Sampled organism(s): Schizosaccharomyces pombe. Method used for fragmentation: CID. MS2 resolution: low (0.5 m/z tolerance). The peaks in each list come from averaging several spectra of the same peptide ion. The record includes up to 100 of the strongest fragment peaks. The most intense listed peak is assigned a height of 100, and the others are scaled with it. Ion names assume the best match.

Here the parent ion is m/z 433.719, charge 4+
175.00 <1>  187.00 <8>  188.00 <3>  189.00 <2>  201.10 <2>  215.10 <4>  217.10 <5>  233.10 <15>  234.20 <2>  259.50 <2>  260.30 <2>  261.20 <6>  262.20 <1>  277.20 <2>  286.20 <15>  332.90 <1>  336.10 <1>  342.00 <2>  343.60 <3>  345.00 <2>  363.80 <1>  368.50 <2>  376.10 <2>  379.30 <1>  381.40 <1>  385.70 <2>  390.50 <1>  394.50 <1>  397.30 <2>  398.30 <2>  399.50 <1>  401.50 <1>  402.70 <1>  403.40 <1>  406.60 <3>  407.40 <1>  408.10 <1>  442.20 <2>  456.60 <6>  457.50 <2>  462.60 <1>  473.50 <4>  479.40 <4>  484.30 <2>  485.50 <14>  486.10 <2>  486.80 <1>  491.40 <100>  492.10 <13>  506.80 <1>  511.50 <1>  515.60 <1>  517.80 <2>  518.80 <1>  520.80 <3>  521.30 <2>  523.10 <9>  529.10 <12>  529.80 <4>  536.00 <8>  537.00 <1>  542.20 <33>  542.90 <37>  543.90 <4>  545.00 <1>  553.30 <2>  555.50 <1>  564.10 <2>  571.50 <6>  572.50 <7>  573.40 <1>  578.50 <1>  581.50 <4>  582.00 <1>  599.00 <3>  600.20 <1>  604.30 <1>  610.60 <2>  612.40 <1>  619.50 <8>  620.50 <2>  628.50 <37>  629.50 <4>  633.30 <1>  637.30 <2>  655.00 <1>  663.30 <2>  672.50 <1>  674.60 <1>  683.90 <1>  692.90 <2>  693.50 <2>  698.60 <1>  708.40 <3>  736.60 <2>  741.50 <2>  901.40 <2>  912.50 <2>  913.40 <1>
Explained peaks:
m/z 397.30: y3 +IHK
m/z 286.20: y5++ +SS
m/z 520.80: y9++
m/z 628.50: y11++ +NT
m/z 692.90: y12++ +E
m/z 491.40: y13+++ +S
m/z 529.10: y14+++ +L
m/z 261.20: b2 +FL
m/z 581.50: b10++
m/z 553.30: y5-H2O
m/z 485.50: y13-H2O+++
m/z 233.10: a2
Assignment: FLSENTKPEDSSIHK [99%]
Calculated mass: 1730.8475 Da
Explained intensity: 44%
Cleavages seen: 7 of 14